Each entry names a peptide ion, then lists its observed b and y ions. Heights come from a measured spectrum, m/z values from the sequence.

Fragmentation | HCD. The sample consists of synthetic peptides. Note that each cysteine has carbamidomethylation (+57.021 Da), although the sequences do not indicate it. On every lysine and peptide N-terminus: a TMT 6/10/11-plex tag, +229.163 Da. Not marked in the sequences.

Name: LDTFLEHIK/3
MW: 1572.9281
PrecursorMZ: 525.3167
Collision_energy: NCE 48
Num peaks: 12
313.713 9 y3^2
343.254 17 b1
376.276 100 y1
458.281 85 b2
489.360 70 y2
559.329 80 b3
626.419 13 y3
706.397 55 b4
755.461 5 y4
819.481 19 b5
868.545 1 y5
948.524 12 b6

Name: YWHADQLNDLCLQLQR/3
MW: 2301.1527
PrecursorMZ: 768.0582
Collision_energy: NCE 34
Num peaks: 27
175.119 17 y1
303.178 10 y2
358.690 53 b3^2
393.234 12 b1
394.208 16 b4^2
416.262 13 y3
451.722 100 b5^2
515.751 83 b6^2
544.320 14 y4
572.293 14 b7^2
579.313 13 b2
629.314 8 b8^2
657.404 14 y5
686.828 30 b9^2
716.372 14 b3
743.370 4 b10^2
787.409 6 b4
817.435 23 y6
823.385 2 b11^2
902.436 9 b5
930.519 14 y7
1030.494 3 b6
1045.546 10 y8
1143.578 2 b7
1159.589 16 y9
1272.673 5 y10
1400.731 1 y11

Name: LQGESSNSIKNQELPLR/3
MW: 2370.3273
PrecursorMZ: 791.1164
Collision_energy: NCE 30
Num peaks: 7
175.119 67 y1
343.254 33 b1
498.340 67 y4
937.505 100 b13^2
994.047 67 b14^2
1015.047 33 y16^2
1099.115 33 b16^2